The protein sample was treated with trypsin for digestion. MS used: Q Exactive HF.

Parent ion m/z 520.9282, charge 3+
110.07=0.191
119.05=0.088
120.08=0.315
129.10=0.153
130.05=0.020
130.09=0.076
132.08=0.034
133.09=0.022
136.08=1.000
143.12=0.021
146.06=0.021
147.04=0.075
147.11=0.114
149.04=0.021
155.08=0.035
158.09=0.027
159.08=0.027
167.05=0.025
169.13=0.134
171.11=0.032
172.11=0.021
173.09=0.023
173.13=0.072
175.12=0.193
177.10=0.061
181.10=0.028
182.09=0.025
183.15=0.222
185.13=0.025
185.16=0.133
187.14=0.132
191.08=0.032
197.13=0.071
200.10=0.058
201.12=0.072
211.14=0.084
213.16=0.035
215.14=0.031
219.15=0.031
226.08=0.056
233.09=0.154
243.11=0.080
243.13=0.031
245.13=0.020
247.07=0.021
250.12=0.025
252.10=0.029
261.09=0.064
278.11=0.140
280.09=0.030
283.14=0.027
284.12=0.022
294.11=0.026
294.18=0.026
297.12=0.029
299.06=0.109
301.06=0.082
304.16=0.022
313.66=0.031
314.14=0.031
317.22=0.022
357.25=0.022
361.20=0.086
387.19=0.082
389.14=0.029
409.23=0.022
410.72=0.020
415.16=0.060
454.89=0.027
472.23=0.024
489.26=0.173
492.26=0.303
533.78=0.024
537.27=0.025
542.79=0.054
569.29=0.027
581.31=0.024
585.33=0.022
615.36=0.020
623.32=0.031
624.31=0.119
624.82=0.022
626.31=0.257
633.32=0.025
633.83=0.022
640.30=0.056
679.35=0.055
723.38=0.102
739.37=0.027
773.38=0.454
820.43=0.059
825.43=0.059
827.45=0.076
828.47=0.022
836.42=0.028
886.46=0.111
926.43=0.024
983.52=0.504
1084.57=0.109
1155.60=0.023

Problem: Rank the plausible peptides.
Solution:
  YNQATPIFHQWR, 99%

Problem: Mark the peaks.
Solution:
immonium H 110.07
immonium F 120.08
immonium Y 136.08
int AT-H2O 155.08
y1-NH3 158.09
int QA-CO 172.11
int AT 173.09
y1 175.12
int PI-CO 183.15
int QA 200.10
int PI 211.14
int NQ 243.11
a2 250.12
b2-NH3 261.09
b2 278.11
y4 2+ 313.66
int NQA 314.14
y2 361.20
y5 2+ 387.19
b3-NH3 389.14
y3-NH3 472.23
y3 489.26
y7 2+ 492.26
y8-H2O 2+ 533.78
y8 2+ 542.79
y9-H2O 2+ 569.29
y4 626.31
y5 773.38
y6 886.46
y7 983.52
y8 1084.57
y9 1155.60